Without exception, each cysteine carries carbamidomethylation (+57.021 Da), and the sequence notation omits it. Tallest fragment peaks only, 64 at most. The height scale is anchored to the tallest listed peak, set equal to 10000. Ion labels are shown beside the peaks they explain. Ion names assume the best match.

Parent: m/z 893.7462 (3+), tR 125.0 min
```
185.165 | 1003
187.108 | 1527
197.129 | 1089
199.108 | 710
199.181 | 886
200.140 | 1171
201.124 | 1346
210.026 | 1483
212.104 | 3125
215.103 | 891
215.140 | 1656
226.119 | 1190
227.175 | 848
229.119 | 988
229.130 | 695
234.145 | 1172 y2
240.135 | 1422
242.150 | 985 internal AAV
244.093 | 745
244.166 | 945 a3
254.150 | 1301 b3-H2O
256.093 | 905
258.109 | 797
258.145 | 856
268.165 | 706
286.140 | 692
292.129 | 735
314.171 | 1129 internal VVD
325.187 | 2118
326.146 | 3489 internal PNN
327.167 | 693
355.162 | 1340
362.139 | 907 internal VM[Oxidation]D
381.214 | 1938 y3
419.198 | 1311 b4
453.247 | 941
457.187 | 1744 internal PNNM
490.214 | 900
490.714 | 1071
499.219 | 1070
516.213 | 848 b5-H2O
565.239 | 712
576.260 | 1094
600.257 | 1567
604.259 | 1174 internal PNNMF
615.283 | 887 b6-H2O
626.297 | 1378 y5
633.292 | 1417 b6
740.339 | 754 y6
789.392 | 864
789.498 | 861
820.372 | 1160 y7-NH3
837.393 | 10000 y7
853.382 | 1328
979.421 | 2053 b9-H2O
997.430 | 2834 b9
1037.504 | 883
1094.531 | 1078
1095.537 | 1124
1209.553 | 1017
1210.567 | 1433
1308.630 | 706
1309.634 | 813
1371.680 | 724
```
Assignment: ATVM[Oxidation]DVYNSM[Oxidation]AAVVDGSVPNNMFSK [90%]
Formula: C113H179N29O40S3
Theoretical neutral mass: 2678.2026 Da
Intensity explained: 44%
Stretches of unproven order: A1-M4, D5-V6, Y7-S9, M10-V18, N21-M22, S24-K25

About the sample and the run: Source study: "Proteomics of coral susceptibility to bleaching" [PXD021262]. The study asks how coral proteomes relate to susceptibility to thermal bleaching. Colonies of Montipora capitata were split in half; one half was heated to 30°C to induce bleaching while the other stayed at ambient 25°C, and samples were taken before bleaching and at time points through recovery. The proteins underwent trypsin digestion. Which instrument and fragmentation? Q Exactive and HCD.